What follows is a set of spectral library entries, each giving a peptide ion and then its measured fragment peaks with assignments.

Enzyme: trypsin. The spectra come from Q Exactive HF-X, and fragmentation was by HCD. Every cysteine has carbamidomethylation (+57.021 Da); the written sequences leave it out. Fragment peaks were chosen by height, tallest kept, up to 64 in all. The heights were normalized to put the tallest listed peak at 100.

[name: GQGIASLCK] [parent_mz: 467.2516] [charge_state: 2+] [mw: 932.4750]
* 101.073 | 12 immonium Q
* 120.083 | 15
* 128.109 | 4
* 129.068 | 18
* 129.104 | 13 y1-18
* 130.088 | 5 y1-17
* 133.045 | 5 immonium C(cam)
* 141.068 | 9
* 143.120 | 14
* 147.115 | 13 y1
* 152.036 | 10
* 157.136 | 20
* 158.095 | 4 a2
* 169.063 | 35 b2-17
* 171.116 | 8
* 173.131 | 100
* 175.122 | 8
* 183.115 | 5
* 185.131 | 7
* 186.090 | 42 b2
* 191.120 | 5
* 201.126 | 38
* 226.085 | 6 b3-17
* 229.122 | 14
* 234.148 | 6
* 243.112 | 22 b3
* 254.153 | 8
* 272.164 | 8
* 276.137 | 5
* 289.135 | 4 y2-18
* 293.165 | 6
* 307.148 | 34 y2
* 311.176 | 17
* 313.192 | 5
* 328.201 | 7
* 331.202 | 43
* 346.188 | 7
* 420.233 | 9 y3
* 429.734 | 4 y8-18^2
* 441.220 | 13
* 449.733 | 9
* 459.276 | 4
* 507.267 | 26 y4
* 517.271 | 17
* 518.289 | 4
* 560.318 | 7
* 578.305 | 56 y5
* 604.314 | 10
* 605.317 | 18
* 616.324 | 8
* 619.358 | 5
* 649.285 | 5
* 664.339 | 15
* 691.391 | 9 y6
* 703.382 | 8
* 704.386 | 18
* 726.321 | 4
* 730.391 | 4
* 735.378 | 60
* 748.411 | 72 y7
* 763.394 | 9
* 818.418 | 4
* 819.413 | 24
* 834.445 | 5
ID confidence: confident

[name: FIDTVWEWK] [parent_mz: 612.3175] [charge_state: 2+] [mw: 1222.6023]
* 103.056 | 4
* 104.055 | 20
* 110.073 | 2
* 120.083 | 100 immonium F
* 129.104 | 8 y1-18
* 130.088 | 5 y1-17
* 147.115 | 13 y1
* 157.099 | 6
* 157.136 | 10
* 159.094 | 5 immonium W
* 176.110 | 41
* 185.131 | 8
* 186.094 | 4
* 203.121 | 3
* 205.104 | 9
* 216.102 | 4
* 218.153 | 9
* 221.132 | 50
* 231.116 | 19
* 233.098 | 4
* 233.168 | 38 a2
* 242.153 | 7
* 246.094 | 5
* 249.127 | 28
* 261.163 | 6 b2
* 285.196 | 4
* 289.191 | 15
* 300.954 | 3
* 313.193 | 3
* 329.187 | 4
* 333.197 | 11 y2
* 347.142 | 5
* 350.149 | 2
* 362.158 | 5
* 402.277 | 15
* 415.201 | 2 int VWE
* 442.274 | 5
* 444.229 | 3 y3-18
* 449.222 | 4
* 460.227 | 2
* 462.237 | 4 y3
* 515.363 | 12
* 573.317 | 2
* 628.449 | 11
* 631.282 | 3
* 648.323 | 8 y4
* 709.427 | 3
* 729.497 | 14
* 795.455 | 5
* 796.457 | 7
* 825.533 | 3
* 826.518 | 6
* 843.541 | 26
* 848.443 | 5 y6
* 909.544 | 3
* 910.546 | 4
* 956.568 | 2
* 957.555 | 6
* 963.471 | 20 y7
* 974.583 | 28
* 1037.605 | 4
* 1038.606 | 8
* 1075.631 | 8
* 1109.649 | 3
ID confidence: confident

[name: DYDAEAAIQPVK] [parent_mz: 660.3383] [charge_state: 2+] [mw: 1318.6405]
* 102.057 | 6 immonium E
* 104.055 | 16
* 120.083 | 8
* 129.104 | 10 y1-18
* 130.071 | 10
* 130.088 | 7 y1-17
* 136.078 | 34 immonium Y
* 141.068 | 7
* 147.115 | 23 y1
* 157.136 | 12
* 159.079 | 10
* 175.093 | 37
* 175.120 | 10
* 185.131 | 9
* 187.074 | 20
* 197.131 | 7
* 203.088 | 58
* 207.116 | 12
* 218.153 | 9
* 219.152 | 8
* 235.111 | 6
* 245.079 | 7
* 246.159 | 12
* 251.106 | 100 a2
* 260.200 | 9
* 274.126 | 73
* 279.101 | 33 b2
* 296.201 | 6
* 316.119 | 10 int DAE
* 343.239 | 58 y3
* 346.213 | 9
* 347.233 | 10
* 359.246 | 6
* 383.235 | 19
* 394.130 | 37 b3
* 401.248 | 11
* 453.288 | 9 y4-18
* 454.275 | 15 y4-17
* 458.197 | 7
* 459.299 | 11
* 460.319 | 6
* 465.167 | 9 b4
* 471.297 | 7 y4
* 474.273 | 10
* 496.323 | 6
* 545.310 | 12
* 559.240 | 9
* 584.385 | 10 y5
* 588.348 | 6
* 655.423 | 20 y6
* 717.389 | 9
* 726.461 | 35 y7
* 832.415 | 20
* 855.505 | 24 y8
* 891.414 | 12
* 926.544 | 18 y9
* 933.465 | 55
* 936.536 | 9
* 1006.444 | 17
* 1041.574 | 23 y10
* 1046.550 | 18
* 1117.591 | 23
* 1135.494 | 10
* 1188.611 | 7
ID confidence: confident

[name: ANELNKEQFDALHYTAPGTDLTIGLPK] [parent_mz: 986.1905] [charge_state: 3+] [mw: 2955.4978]
* 109.610 | 7
* 110.073 | 59 immonium H
* 129.104 | 15 y1-18
* 133.088 | 12
* 143.120 | 7
* 147.115 | 15 y1
* 177.114 | 6
* 186.090 | 20 b2
* 187.146 | 8 int LT-28
* 215.143 | 9 int LT
* 226.158 | 14 y2-18
* 244.169 | 100 y2
* 300.940 | 10
* 301.134 | 9 int HY
* 315.134 | 41 b3
* 357.254 | 6 y3
* 371.162 | 7 int PGTD
* 414.276 | 18 y4
* 428.220 | 11 b4
* 473.223 | 7 int HYTA
* 527.365 | 7 y5
* 542.260 | 8 b5
* 567.284 | 6
* 741.502 | 8 y7
* 741.880 | 13
* 755.879 | 51 b13^2
* 792.436 | 26 y15^2
* 799.408 | 12 b7
* 823.414 | 11
* 837.412 | 28 b14^2
* 840.479 | 6
* 865.924 | 7
* 868.495 | 9
* 878.929 | 16 b15-18^2
* 884.485 | 6
* 887.937 | 25 b15^2
* 909.452 | 6 b8-18
* 914.448 | 24 b16-18^2
* 914.951 | 30 b16-18^2 13C
* 923.456 | 46 b16^2
* 927.473 | 7 b8
* 977.014 | 6
* 980.190 | 10 prec-18^3
* 980.515 | 26 prec-17^3
* 981.506 | 6
* 988.009 | 9
* 1108.538 | 11 b20^2
* 1111.650 | 95 y11
* 1144.101 | 11 y21^2
* 1158.560 | 9
* 1182.690 | 26 y12
* 1189.566 | 10 b10
* 1208.147 | 7 y22^2
* 1209.135 | 8
* 1265.181 | 8 y23^2
* 1265.667 | 14
* 1283.739 | 40 y13
* 1300.653 | 9 b24^2
* 1322.218 | 8
* 1323.682 | 23
* 1324.737 | 19
* 1357.196 | 8 b25^2
* 1373.688 | 26 b12
* 1446.805 | 28 y14
ID confidence: confident

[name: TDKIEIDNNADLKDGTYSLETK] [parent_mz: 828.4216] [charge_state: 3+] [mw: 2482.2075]
* 112.607 | 3
* 129.104 | 100 y1-18
* 130.088 | 4 y1-17
* 147.115 | 11 y1
* 189.090 | 3 a2
* 217.085 | 6 b2
* 226.122 | 8
* 230.153 | 4 y2-18
* 242.190 | 4 int KI
* 243.137 | 4 int IE
* 244.133 | 8 int DK
* 248.164 | 31 y2
* 262.122 | 5
* 327.171 | 10 b3-18
* 331.143 | 3
* 345.182 | 21 b3
* 347.233 | 7
* 359.198 | 5 y3-18
* 377.209 | 7 y3
* 430.273 | 3 a4
* 440.256 | 11 b4-18
* 458.267 | 35 b4
* 490.294 | 4 y4
* 564.235 | 3
* 565.233 | 6
* 567.312 | 6
* 571.297 | 9 y10^2
* 577.328 | 6 y5
* 583.247 | 5
* 587.312 | 13 b5
* 627.841 | 17 y11^2
* 646.291 | 5
* 647.282 | 3
* 664.308 | 7
* 682.309 | 4
* 685.353 | 3 y12^2
* 694.691 | 7
* 700.401 | 8 b6
* 740.391 | 4 y6
* 750.719 | 3
* 756.396 | 22 y20^3
* 777.902 | 3 y14^2
* 793.398 | 4 b14^2
* 794.739 | 4 y21^3
* 810.415 | 10
* 811.400 | 12
* 815.424 | 4 b7
* 822.419 | 11 prec-18^3
* 834.919 | 11 y15^2
* 892.434 | 17 y16^2
* 898.462 | 12 y8
* 948.977 | 21 y17^2
* 995.482 | 3 y9-18
* 1004.493 | 11 y18-18^2
* 1013.496 | 78 y9
* 1061.528 | 4 y19-17^2
* 1070.041 | 32 y19^2
* 1118.545 | 3 b20^2
* 1134.096 | 3 y20^2
* 1141.590 | 9 y10
* 1229.582 | 11 b11
* 1254.679 | 6 y11
* 1342.667 | 3 b12
* 1369.708 | 5 y12
ID confidence: confident

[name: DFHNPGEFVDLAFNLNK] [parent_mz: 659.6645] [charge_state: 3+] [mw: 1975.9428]
* 110.073 | 10 immonium H
* 120.083 | 100 immonium F
* 129.104 | 17 y1-18
* 136.078 | 6
* 147.115 | 14 y1
* 156.079 | 19
* 169.136 | 7
* 177.104 | 6
* 185.167 | 11
* 199.183 | 6
* 201.091 | 6
* 201.126 | 16 int DL-28
* 205.100 | 28
* 215.106 | 6 int VD
* 215.142 | 6
* 219.152 | 11
* 221.132 | 74
* 228.137 | 7 int NL
* 229.121 | 11 int DL
* 243.136 | 8
* 246.094 | 6
* 249.127 | 28
* 252.113 | 6 int HN
* 259.147 | 8
* 261.159 | 18 y2
* 262.122 | 10 int FN
* 269.164 | 8
* 300.159 | 9 int DLA
* 304.170 | 41
* 320.165 | 7
* 333.161 | 9 int AFN
* 362.176 | 9 int FVD
* 374.245 | 10 y3
* 389.260 | 7
* 399.174 | 9 b7^2
* 400.168 | 14 b3
* 421.253 | 7
* 421.749 | 12
* 471.262 | 14 y4-17
* 472.704 | 13 b8^2
* 488.290 | 16 y4
* 514.211 | 37 b4
* 602.304 | 9
* 635.360 | 35 y5
* 693.379 | 8
* 706.398 | 38 y6
* 714.499 | 6
* 772.414 | 20
* 778.434 | 9
* 797.332 | 37 b7
* 819.485 | 15 y7
* 828.956 | 7
* 841.489 | 15
* 842.491 | 18
* 843.514 | 13
* 864.473 | 17
* 901.455 | 19
* 925.471 | 6
* 934.512 | 38 y8
* 944.398 | 30 b8
* 1006.607 | 7
* 1014.542 | 12
* 1015.547 | 12
* 1158.504 | 16 b10
ID confidence: confident